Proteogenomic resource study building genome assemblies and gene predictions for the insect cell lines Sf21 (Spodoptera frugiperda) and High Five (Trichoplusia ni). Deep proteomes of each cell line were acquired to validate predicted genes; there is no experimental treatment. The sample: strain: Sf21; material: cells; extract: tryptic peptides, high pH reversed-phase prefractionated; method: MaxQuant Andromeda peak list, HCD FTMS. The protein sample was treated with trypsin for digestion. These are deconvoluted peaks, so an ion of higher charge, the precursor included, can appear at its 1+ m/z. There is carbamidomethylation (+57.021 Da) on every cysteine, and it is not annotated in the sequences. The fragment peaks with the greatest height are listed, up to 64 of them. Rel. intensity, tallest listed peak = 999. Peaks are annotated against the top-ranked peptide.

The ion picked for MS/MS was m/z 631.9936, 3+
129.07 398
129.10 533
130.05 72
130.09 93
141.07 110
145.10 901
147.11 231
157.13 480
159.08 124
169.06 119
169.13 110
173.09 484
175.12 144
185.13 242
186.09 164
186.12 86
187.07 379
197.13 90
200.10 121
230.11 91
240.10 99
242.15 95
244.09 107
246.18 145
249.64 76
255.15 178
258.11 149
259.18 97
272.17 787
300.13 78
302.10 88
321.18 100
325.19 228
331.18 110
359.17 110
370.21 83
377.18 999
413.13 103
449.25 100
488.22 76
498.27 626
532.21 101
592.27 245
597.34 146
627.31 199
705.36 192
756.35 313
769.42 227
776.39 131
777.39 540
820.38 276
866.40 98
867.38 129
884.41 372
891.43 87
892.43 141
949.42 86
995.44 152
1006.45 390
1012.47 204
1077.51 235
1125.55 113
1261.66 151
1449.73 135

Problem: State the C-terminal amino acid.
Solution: Residue: arginine (R).

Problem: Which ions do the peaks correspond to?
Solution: 145.10: a2; 173.09: b2; 175.12: y1; 249.64: y4++; 255.15: y2-NH3; 272.17: y2; 325.19: internal PVQ; 370.21: internal QIQ; 498.27: y4; 627.31: y5; 756.35: y6; 769.42: b8; 866.40: y7-H2O; 867.38: y7-NH3; 884.41: y7; 995.44: y8-NH3; 1012.47: y8; 1125.55: y9; 1449.73: y12

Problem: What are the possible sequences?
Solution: TASGKPVQIQQEEPEPR, probability 99%